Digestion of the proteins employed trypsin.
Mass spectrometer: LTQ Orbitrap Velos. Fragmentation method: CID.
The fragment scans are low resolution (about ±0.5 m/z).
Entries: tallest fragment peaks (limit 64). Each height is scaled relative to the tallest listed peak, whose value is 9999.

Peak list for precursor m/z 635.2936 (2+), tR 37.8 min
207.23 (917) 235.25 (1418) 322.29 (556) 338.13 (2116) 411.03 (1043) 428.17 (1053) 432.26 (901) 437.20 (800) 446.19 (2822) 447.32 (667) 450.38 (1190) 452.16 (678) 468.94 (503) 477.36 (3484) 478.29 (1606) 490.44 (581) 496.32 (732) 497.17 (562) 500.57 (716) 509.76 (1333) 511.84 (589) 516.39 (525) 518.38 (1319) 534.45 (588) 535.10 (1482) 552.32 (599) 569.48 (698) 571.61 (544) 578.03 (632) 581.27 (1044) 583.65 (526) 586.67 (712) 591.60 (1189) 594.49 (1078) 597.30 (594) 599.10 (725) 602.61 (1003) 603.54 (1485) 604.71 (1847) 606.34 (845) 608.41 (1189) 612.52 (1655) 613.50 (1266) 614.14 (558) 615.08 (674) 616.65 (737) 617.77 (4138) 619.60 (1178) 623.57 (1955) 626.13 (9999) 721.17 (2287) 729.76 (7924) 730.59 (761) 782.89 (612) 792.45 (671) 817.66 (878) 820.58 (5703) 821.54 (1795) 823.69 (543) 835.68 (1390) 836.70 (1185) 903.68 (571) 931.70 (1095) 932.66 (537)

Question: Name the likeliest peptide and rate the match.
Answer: SFSQPGSM(ox)GLDK
Assignment confidence: 85%
Runners-up: SFSQP(ox)GSMGLDK, probability 10%
The site of the modification is ambiguous.

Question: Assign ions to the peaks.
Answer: {"207.23": "a2", "235.25": "b2", "322.29": "b3", "411.03": "y8^2", "432.26": "y4 or b4-H2O", "450.38": "b4", "518.38": "y10^2", "626.13": "precursor-H2O^2", "820.58": "y8", "821.54": "y8 M+1"}

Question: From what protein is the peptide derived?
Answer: Multiple coagulation factor deficiency protein 2 (MCFD2, Q8NI22), residues 32 to 43.